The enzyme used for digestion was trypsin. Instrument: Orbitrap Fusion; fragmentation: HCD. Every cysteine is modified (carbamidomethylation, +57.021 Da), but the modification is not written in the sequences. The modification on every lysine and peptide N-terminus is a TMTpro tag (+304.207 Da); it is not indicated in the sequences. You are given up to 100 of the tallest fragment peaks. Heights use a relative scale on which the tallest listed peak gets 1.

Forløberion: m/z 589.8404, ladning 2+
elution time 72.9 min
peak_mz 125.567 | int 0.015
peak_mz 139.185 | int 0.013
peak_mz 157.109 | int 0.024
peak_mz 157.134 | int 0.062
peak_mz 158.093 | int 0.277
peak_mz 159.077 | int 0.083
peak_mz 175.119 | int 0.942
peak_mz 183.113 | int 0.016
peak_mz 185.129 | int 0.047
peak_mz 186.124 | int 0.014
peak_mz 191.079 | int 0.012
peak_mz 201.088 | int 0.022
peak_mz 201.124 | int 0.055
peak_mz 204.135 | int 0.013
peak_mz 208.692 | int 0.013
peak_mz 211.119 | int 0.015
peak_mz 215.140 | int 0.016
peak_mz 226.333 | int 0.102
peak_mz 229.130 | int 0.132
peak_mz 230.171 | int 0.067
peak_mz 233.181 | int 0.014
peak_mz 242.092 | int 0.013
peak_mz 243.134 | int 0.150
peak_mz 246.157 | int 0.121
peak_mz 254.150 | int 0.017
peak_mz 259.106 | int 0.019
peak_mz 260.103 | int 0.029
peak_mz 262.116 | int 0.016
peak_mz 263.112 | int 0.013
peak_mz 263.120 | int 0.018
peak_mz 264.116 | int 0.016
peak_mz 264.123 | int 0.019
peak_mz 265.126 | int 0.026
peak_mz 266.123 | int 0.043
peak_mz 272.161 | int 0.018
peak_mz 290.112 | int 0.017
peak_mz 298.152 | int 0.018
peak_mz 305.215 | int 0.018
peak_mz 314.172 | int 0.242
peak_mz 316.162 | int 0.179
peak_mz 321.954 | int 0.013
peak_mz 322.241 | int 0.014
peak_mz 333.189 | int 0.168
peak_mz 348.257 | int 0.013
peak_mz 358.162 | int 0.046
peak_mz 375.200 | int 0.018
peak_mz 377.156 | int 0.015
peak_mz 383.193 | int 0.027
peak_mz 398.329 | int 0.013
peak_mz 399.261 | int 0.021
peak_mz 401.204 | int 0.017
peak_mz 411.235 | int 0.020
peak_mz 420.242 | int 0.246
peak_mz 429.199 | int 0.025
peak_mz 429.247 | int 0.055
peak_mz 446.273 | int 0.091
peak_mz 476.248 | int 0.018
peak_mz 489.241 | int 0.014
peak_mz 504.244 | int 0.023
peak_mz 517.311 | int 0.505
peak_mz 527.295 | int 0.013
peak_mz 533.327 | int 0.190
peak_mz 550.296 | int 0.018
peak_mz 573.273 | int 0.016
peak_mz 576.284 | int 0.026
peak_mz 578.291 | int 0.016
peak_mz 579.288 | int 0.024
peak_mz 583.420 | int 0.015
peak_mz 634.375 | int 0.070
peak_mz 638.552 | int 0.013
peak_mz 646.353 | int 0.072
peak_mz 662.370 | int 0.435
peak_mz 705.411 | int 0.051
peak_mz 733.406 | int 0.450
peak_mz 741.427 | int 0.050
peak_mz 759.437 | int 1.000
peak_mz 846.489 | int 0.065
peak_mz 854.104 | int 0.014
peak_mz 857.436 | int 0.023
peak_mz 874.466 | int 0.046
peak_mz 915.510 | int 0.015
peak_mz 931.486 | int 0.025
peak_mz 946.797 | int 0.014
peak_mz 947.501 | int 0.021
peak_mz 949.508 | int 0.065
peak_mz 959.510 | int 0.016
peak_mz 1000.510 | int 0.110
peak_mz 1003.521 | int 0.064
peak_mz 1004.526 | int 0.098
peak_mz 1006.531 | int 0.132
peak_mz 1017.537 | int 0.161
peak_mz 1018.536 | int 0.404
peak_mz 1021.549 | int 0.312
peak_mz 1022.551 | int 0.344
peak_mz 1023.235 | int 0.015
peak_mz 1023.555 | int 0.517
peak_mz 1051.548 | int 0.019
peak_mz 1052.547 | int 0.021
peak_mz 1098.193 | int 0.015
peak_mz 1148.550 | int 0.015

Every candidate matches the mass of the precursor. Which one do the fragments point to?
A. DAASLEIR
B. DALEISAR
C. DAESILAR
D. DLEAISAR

Answer D: DLEAISAR.

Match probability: 0.99
What each peak is: {"y1-H2O": 157.109, "AI-CO internal": 157.134, "y1-NH3": 158.093, "SA internal": 159.077, "y1": 175.119, "IS-H2O internal": 183.113, "AI internal": 185.129, "EA internal": 201.088, "IS internal": 201.124, "LE-CO internal": 215.140, "y2-NH3": 229.130, "LE internal": 243.134, "y2": 246.157, "AIS-H2O internal": 254.150, "AIS internal": 272.161, "intact tag": 305.215, "LEA internal": 314.172, "y3-NH3": 316.162, "y3": 333.189, "EAIS internal": 401.204, "b1": 420.242, "y4-NH3": 429.247, "y4": 446.273, "y5": 517.311, "b2": 533.327, "a3": 634.375, "y6": 646.353, "b3": 662.370, "a4": 705.411, "b4": 733.406, "y7-H2O": 741.427, "y7": 759.437, "b5": 846.489, "b6-H2O": 915.510}